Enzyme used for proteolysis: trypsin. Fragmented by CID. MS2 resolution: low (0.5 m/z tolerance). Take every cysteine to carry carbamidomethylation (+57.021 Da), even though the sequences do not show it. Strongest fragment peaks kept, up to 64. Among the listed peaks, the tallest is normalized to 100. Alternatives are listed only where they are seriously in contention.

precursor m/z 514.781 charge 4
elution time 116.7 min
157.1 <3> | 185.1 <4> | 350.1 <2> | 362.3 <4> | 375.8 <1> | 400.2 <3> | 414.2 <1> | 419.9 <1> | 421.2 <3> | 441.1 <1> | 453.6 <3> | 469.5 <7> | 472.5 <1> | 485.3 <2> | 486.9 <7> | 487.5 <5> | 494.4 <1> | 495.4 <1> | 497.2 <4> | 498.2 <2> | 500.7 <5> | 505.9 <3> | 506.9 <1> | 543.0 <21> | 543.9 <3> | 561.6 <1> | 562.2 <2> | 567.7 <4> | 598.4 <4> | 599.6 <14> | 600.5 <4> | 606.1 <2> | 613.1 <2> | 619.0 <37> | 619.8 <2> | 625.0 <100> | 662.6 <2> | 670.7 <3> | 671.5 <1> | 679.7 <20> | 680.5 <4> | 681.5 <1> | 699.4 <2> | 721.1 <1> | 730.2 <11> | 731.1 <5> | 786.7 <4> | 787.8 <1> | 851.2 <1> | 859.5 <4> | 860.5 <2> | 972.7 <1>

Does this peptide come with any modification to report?
No.

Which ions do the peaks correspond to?
ion	m/z
a2	157.1
b2	185.1
y10^3	400.2
y8^2	469.5
b5	485.3
b9^2	486.9
y9^2	543.0
b6	598.4
y10^2	599.6
y16-H2O^3	619.0
y16^3	625.0
y11^2	679.7
b7	699.4
y12^2	730.2
y13^2	786.7
b8	859.5
b8 iso1	860.5

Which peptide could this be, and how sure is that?
AIGDQLTCIFVDHGLLRK, probability 0.99

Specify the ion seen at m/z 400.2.
The peak at m/z 400.2 is the ion y10^3, which here means the last 10 residues (IFVDHGLLRK), charge 3+.

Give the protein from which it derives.
GMP synthase [glutamine-hydrolyzing] (guaA, P29727), residues 241 to 258.

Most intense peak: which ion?
The ion observed at m/z 625.0 is y16^3. It represents the last 16 residues (GDQLTCIFVDHGLLRK), charge 3+.